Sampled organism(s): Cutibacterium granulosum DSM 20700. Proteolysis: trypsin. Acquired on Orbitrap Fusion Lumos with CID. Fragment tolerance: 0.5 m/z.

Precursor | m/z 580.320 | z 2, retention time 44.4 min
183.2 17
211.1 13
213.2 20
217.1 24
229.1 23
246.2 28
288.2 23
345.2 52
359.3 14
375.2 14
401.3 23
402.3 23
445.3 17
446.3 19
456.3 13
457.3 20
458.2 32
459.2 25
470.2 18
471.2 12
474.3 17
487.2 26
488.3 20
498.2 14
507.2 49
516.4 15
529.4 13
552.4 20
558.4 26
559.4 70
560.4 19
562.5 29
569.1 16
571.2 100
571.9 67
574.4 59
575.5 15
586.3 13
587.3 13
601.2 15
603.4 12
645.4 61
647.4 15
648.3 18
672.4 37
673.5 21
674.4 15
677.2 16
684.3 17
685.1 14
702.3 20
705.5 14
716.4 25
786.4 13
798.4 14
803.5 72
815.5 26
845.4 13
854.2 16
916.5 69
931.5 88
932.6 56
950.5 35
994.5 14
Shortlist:
1) IDSGDLTIVAR (very high)
Mods: none; Chemical formula: C49H86N14O18; Backbone bonds with an ion: 6 of 10; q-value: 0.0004; Precursor neutral mass: 1158.625 Da; Order taken from the database: I1-D2, S3-D5, A10-R11
Fragment assignments:
183.2 17 ?
211.1 13 b2-H2O
213.2 20 ?
217.1 24 ?
229.1 23 b2
246.2 28 y2
288.2 23 a3
345.2 52 y3
359.3 14 ?
375.2 14 ?
401.3 23 ?
402.3 23 ?
445.3 17 ?
446.3 19 ?
456.3 13 ?
457.3 20 ?
458.2 32 y4
459.2 25 ?
470.2 18 b5-H2O
471.2 12 ?
474.3 17 ?
487.2 26 ?
488.3 20 ?
498.2 14 ?
507.2 49 ?
516.4 15 ?
529.4 13 ?
552.4 20 ?
558.4 26 ?
559.4 70 y5
560.4 19 y5 isotope
562.5 29 ?
569.1 16 ?
571.2 100 precursor-H2O++
571.9 67 ?
574.4 59 ?
575.5 15 ?
586.3 13 ?
587.3 13 ?
601.2 15 b6
603.4 12 ?
645.4 61 ?
647.4 15 ?
648.3 18 ?
672.4 37 y6
673.5 21 y6 isotope
674.4 15 ?
677.2 16 ?
684.3 17 b7-H2O
685.1 14 ?
702.3 20 b7
705.5 14 ?
716.4 25 ?
786.4 13 ?
798.4 14 ?
803.5 72 ?
815.5 26 b8
845.4 13 ?
854.2 16 ?
916.5 69 ?
931.5 88 y9
932.6 56 y9 isotope
950.5 35 ?
994.5 14 ?